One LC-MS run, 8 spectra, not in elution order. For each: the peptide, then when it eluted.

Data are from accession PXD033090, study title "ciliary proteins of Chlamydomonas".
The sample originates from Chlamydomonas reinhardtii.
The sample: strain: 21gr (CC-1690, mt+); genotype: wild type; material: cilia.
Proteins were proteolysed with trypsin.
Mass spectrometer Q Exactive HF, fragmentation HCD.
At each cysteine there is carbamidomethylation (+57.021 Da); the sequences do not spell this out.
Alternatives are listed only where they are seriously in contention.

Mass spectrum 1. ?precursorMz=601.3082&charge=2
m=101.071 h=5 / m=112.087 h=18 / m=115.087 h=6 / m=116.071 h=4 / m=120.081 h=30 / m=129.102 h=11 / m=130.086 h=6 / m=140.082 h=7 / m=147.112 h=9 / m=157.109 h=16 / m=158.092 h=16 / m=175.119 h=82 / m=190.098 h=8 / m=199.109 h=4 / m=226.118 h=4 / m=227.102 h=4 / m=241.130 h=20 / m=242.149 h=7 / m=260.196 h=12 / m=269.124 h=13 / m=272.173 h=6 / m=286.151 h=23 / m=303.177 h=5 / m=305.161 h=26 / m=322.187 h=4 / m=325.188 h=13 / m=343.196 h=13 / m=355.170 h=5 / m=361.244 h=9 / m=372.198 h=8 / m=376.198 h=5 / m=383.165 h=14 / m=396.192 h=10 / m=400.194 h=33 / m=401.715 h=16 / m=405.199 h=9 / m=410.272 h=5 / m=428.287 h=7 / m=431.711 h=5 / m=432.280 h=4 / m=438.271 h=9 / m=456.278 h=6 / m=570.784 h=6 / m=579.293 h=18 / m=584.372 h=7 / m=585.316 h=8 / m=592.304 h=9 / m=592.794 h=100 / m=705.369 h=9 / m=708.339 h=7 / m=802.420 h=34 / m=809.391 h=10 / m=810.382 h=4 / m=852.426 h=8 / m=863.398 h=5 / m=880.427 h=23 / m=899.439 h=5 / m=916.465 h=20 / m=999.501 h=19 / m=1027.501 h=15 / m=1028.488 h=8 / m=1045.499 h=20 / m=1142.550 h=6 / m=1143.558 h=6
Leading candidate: RENPPNTAFR (confident, 99%)
Fragment ions:
* 592.79 = prec-NH3²⁺
* 175.12 = y1
* 802.42 = y7
* 400.19 = b3
* 120.08 = F immonium
* 305.16 = y2-NH3
* 880.43 = b8
* 286.15 = b2
* 916.47 = y8
* 1045.50 = y9
* 999.50 = a9
* 112.09 = R-NH3 immonium
* 157.11 = y1-H2O
* 158.09 = y1-NH3
* 401.72 = y7²⁺
* 1027.50 = b9
* 383.17 = b3-NH3
* 269.12 = b2-NH3
* 396.19 = b7-H2O²⁺
* 809.39 = b7
* 592.30 = prec-H2O²⁺
* 405.20 = b7²⁺
* 705.37 = y6
* 372.20 = a3
* 1028.49 = y9-NH3
* 708.34 = b6
* 899.44 = y8-NH3
* 863.40 = b8-NH3
* 431.71 = b8-H2O²⁺
* 376.20 = y3-NH3
* 322.19 = y2
tR = 8.6 min

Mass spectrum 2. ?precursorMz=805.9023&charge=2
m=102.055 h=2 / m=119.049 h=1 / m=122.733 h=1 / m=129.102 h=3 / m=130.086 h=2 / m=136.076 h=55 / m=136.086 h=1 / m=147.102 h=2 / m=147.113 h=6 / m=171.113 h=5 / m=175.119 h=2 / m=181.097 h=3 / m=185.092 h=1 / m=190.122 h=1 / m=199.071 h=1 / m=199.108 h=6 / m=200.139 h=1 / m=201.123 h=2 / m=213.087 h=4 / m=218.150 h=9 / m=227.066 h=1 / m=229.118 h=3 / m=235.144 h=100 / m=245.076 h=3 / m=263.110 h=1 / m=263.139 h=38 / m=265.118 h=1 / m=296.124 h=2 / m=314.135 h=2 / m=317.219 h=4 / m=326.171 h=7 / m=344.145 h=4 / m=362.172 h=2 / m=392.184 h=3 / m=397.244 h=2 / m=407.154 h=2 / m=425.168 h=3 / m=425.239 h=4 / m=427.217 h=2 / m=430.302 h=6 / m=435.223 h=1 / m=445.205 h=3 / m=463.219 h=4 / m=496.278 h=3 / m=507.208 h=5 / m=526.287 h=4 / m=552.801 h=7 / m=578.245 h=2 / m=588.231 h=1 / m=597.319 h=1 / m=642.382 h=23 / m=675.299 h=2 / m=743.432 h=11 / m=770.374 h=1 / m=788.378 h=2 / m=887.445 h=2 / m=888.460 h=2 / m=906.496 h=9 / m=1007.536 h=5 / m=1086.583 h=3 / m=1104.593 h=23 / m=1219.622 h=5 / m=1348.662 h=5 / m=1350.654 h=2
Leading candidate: YVEDPTYTPDLVAK (confident, 99%)
Fragment ions:
* 235.14 = a2
* 136.08 = Y immonium
* 263.14 = b2
* 642.38 = y6
* 1104.59 = y10
* 743.43 = y7
* 218.15 = y2
* 906.50 = y8
* 326.17 = int. PDL
* 552.80 = y10²⁺
* 430.30 = y4
* 199.11 = int. PT
* 147.11 = y1
* 1007.54 = y9
* 171.11 = int. VA
* 1219.62 = y11
* 507.21 = b4
* 1348.66 = y12
* 425.24 = int. PDLV
* 463.22 = int. PTYT
* 317.22 = y3
* 344.15 = int. VED
* 213.09 = int. DP
* 181.10 = int. PT-H2O
* 392.18 = b3
* 129.10 = y1-H2O
* 496.28 = int. PDLVA
* 229.12 = int. VE
* 1086.58 = y10-H2O
* 245.08 = int. ED
* 427.22 = int. TPDL
* 675.30 = int. PTYTPD
* 314.14 = int. DPT
* 362.17 = int. PTY
* 130.09 = y1-NH3
* 201.12 = y2-NH3
* 296.12 = int. DPT-H2O
* 102.06 = E immonium
* 265.12 = int. TY
* 200.14 = y2-H2O
* 227.07 = int. ED-H2O
* 185.09 = int. DP-CO
tR = 90.1 min

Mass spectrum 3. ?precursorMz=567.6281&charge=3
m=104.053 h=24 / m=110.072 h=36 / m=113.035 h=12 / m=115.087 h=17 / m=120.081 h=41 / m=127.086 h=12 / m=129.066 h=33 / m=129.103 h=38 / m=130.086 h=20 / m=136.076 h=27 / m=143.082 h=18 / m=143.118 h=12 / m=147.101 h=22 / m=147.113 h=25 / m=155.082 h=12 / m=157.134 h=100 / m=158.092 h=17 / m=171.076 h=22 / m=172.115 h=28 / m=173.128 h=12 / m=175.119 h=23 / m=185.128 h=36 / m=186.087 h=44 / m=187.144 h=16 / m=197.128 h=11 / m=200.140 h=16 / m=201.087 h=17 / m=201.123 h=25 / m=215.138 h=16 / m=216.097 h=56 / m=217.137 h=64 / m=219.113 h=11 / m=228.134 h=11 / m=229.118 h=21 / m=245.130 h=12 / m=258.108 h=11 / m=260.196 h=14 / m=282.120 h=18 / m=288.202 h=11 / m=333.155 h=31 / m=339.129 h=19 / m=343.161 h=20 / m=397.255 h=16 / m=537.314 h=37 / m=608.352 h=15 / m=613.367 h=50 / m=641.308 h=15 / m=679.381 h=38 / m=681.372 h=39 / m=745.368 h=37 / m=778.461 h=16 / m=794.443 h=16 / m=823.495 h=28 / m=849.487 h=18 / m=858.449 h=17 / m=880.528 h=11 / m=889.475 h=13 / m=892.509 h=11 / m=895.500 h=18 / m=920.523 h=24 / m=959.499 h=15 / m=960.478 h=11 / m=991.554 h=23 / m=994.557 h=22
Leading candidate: TNANLDLTISNM(ox)HLK (confident, 99%)
Fragment ions:
* 216.10 = b2
* 681.37 = y6-CH4SO
* 129.10 = y1-H2O
* 745.37 = y6
* 110.07 = H immonium
* 147.11 = y1
* 104.05 = M immonium
* 130.09 = y1-NH3
* 895.50 = y8-CH4SO
* 858.45 = y7
* 397.26 = y3
* 641.31 = y5-NH3
* 959.50 = y8
* 260.20 = y2
tR = 70.7 min

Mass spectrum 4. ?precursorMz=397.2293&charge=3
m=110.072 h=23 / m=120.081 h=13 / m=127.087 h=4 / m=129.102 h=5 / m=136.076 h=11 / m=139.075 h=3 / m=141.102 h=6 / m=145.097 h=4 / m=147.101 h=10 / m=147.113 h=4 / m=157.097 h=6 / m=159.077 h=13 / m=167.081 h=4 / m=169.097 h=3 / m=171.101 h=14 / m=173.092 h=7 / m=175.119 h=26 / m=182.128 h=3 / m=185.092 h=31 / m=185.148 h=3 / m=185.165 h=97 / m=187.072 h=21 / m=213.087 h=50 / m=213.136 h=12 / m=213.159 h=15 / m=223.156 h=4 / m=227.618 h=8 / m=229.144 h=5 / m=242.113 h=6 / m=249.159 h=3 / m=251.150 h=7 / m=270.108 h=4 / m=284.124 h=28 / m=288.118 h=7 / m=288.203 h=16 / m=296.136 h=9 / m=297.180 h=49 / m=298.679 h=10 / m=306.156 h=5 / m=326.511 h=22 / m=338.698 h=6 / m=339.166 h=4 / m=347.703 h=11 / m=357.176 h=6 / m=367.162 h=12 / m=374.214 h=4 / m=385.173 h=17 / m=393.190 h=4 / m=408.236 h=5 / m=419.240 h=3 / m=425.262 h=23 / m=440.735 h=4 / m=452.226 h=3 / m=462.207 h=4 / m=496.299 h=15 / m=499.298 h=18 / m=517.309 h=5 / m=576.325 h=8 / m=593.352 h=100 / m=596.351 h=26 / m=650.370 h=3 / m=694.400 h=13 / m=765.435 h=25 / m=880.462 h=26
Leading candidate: LVPDATPAHIR (confident, 99%)
Fragment ions:
* 593.35 = y5
* 185.17 = a2
* 213.09 = int. PD
* 297.18 = y5²⁺
* 185.09 = int. PD-CO
* 284.12 = int. PDA
* 880.46 = y8
* 175.12 = y1
* 765.44 = y7
* 110.07 = H immonium
* 425.26 = y3
* 326.51 = y9³⁺
* 187.07 = int. DA
* 385.17 = int. PDAT
* 288.20 = y2
* 213.16 = b2
* 496.30 = y4
* 159.08 = int. DA-CO
* 694.40 = y6
* 213.14 = y3²⁺
* 347.70 = y6²⁺
* 576.33 = y5-NH3
* 173.09 = int. AT
* 288.12 = int. DAT
* 251.15 = int. HI
* 141.10 = int. PA-CO
* 338.70 = y6-H2O²⁺
* 306.16 = int. PAH
* 408.24 = y3-NH3
* 223.16 = int. HI-CO
* 440.74 = y8²⁺
* 145.10 = int. AT-CO
* 270.11 = int. DAT-H2O
* 374.21 = y7-H2O²⁺
* 419.24 = int. PAHI
* 169.10 = int. PA
tR = 31.9 min

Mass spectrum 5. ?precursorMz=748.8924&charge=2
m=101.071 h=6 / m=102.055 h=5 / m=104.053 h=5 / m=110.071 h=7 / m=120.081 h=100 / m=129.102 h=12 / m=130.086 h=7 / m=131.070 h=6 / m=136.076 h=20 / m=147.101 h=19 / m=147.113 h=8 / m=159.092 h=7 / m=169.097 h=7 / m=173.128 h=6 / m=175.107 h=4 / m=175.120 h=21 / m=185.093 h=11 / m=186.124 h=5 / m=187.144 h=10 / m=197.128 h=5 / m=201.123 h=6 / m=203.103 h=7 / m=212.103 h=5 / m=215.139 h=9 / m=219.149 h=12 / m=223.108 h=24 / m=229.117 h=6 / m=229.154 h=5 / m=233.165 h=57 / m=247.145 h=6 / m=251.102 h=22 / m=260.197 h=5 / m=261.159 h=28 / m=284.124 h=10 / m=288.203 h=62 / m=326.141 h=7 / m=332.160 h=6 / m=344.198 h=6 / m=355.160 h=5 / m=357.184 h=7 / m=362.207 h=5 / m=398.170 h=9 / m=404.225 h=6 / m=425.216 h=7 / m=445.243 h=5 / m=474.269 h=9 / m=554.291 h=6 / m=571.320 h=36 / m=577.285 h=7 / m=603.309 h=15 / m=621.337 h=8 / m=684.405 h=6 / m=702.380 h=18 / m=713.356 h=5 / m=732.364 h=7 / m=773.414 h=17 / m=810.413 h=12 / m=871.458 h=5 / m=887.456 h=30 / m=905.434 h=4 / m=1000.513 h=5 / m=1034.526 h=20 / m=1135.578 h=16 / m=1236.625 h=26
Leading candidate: FLTTFNAVEADLR (confident, 99%)
Fragment ions:
* 120.08 = F immonium
* 288.20 = y2
* 233.17 = a2
* 887.46 = y8
* 261.16 = b2
* 1236.63 = y11
* 175.12 = y1
* 1034.53 = y9
* 702.38 = y6
* 773.41 = y7
* 1135.58 = y10
* 603.31 = y5
* 185.09 = int. TT-H2O
* 187.14 = int. LT-CO
* 215.14 = int. LT
* 474.27 = y4
* 203.10 = int. TT
* 344.20 = b3-H2O
* 229.12 = int. VE
* 201.12 = int. VE-CO
* 362.21 = b3
* 102.06 = E immonium
* 445.24 = b4-H2O
* 197.13 = int. LT-H2O
* 175.11 = int. TT-CO
tR = 114.1 min

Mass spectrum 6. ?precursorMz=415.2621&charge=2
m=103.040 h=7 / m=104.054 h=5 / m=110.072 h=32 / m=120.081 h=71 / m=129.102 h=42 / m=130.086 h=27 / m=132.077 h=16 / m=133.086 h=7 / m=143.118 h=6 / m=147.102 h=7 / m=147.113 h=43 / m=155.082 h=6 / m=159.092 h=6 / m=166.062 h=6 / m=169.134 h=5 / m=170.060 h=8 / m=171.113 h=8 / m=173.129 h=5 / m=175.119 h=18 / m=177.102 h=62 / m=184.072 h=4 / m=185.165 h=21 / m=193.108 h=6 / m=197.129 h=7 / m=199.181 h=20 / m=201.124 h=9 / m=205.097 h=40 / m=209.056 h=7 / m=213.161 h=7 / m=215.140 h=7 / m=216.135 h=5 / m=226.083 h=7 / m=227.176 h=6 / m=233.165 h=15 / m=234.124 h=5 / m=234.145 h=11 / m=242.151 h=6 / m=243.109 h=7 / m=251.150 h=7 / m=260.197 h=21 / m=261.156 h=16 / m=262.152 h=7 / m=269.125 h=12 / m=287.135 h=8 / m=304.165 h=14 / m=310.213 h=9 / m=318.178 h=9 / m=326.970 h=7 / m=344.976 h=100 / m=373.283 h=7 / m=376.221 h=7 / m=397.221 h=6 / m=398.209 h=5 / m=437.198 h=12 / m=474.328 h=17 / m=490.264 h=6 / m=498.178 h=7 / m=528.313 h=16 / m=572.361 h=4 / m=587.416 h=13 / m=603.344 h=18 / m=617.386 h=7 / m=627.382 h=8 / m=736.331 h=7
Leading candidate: NQLTLLK (confident, 98%)
Fragment ions:
* 147.11 = y1
* 129.10 = y1-H2O
* 130.09 = y1-NH3
* 260.20 = y2
* 474.33 = y4
* 587.42 = y5
* 243.11 = b2
* 373.28 = y3
* 226.08 = b2-NH3
tR = 40.3 min

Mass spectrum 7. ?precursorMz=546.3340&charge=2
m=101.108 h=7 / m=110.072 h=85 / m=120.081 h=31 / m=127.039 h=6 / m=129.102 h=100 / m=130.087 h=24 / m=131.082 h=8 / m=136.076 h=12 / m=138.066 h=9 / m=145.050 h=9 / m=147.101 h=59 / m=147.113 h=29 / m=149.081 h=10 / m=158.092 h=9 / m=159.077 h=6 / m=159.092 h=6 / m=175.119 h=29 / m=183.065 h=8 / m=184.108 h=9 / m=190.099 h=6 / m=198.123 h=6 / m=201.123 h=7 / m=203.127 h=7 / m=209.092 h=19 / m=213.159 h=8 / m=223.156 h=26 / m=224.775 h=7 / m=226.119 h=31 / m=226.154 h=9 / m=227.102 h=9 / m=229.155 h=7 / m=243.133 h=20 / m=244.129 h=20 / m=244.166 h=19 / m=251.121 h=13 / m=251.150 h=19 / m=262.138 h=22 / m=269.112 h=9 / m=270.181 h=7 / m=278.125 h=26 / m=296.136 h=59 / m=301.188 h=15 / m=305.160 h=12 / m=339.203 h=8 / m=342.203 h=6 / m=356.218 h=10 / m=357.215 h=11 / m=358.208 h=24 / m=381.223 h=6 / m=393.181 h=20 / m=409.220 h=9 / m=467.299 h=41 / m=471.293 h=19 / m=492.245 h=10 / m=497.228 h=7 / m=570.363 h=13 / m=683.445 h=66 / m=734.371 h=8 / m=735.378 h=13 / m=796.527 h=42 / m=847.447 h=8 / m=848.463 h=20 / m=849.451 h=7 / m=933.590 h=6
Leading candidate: SAHILVLGGPK (confident, 99%)
Fragment ions:
* 129.10 = y1-H2O
* 110.07 = H immonium
* 683.45 = y7
* 296.14 = b3
* 796.53 = y8
* 467.30 = y9²⁺
* 147.11 = y1
* 223.16 = int. HI-CO
* 278.13 = b3-H2O
* 358.21 = y4
* 130.09 = y1-NH3
* 244.17 = y2
* 251.15 = int. HI
* 471.29 = y5
* 301.19 = y3
* 570.36 = y6
* 226.15 = y2-H2O
* 409.22 = b4
* 213.16 = int. LV
* 131.08 = a2
* 101.11 = K immonium
* 270.18 = int. VLG
* 933.59 = y9
* 381.22 = a4
* 159.08 = b2
tR = 45.0 min

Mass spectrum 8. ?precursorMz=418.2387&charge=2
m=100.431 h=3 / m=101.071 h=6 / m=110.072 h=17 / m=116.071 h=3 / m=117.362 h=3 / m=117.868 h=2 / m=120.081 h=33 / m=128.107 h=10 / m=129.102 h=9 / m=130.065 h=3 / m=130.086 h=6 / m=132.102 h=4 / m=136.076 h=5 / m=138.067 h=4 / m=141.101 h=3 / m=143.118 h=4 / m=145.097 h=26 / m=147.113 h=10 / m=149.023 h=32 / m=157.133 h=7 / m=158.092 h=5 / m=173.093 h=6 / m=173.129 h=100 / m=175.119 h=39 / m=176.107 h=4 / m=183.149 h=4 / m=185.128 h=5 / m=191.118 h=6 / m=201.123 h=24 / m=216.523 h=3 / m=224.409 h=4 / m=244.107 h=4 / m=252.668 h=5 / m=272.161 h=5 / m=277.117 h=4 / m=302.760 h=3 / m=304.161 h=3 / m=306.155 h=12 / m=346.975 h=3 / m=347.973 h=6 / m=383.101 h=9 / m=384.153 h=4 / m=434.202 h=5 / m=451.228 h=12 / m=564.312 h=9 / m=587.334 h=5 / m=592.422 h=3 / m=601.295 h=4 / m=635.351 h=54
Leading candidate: SIALFER (confident, 99%)
Fragment ions:
* 173.13 = a2
* 635.35 = y5
* 175.12 = y1
* 120.08 = F immonium
* 201.12 = b2
* 451.23 = y3
* 564.31 = y4
* 157.13 = int. IA-CO
* 158.09 = y1-NH3
* 185.13 = int. IA
* 434.20 = y3-NH3
* 272.16 = b3
* 277.12 = int. FE
* 304.16 = y2
tR = 62.2 min